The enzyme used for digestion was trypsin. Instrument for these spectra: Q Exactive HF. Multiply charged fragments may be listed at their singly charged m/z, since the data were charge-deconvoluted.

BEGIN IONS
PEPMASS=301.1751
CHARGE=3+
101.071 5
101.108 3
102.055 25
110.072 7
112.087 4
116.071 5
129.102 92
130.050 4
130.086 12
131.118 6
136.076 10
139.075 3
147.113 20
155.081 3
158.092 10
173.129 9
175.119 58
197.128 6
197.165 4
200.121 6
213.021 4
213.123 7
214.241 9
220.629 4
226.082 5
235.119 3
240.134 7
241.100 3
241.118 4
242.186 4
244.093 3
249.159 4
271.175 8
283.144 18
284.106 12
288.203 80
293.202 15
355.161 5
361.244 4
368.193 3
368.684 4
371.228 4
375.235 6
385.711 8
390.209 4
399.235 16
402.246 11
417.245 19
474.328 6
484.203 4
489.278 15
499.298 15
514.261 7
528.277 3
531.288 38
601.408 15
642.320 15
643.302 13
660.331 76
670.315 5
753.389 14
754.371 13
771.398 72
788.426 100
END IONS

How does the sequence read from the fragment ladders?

The 3+ precursor at m/z 301.1751 corresponds to a neutral mass of 900.503 Da.

y series | from C-terminus | start H2O + H+ (19.018):
y1 175.119: +156.101 = R
y2 288.203: +113.084 = L/I
y3 417.245: +129.042 = E
y4 531.288: +114.043 = N
y5 660.331: +129.043 = E
y6 788.426: +128.095 = K
The whole peptide (MH+) lies 113.08 above the last y ion, matching L/I

Take a proton (1.007) as the start and read the b series from the N-terminus:
b2 242.186: +241.179 = a mass that would fit K + L/I
b3 371.228: +129.042 = E

Match: IKENELR, calculated mass 900.503 Da. The steps do not tell L from I, so the letters chosen there are not shown by the ladders.

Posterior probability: 99%
Peak annotations:
- 101.108: immonium K
- 102.055: immonium E
- 112.087: immonium R-NH3
- 158.092: y1-NH3
- 175.119: y1
- 200.121: y3-H2O^2
- 226.082: internal EN-H2O
- 242.186: b2
- 244.093: internal EN
- 271.175: y2-NH3
- 288.203: y2
- 371.228: b3
- 385.711: y6-H2O^2
- 399.235: y3-H2O
- 417.245: y3
- 514.261: y4-NH3
- 531.288: y4
- 642.320: y5-H2O
- 643.302: y5-NH3
- 660.331: y5
- 771.398: y6-NH3
- 788.426: y6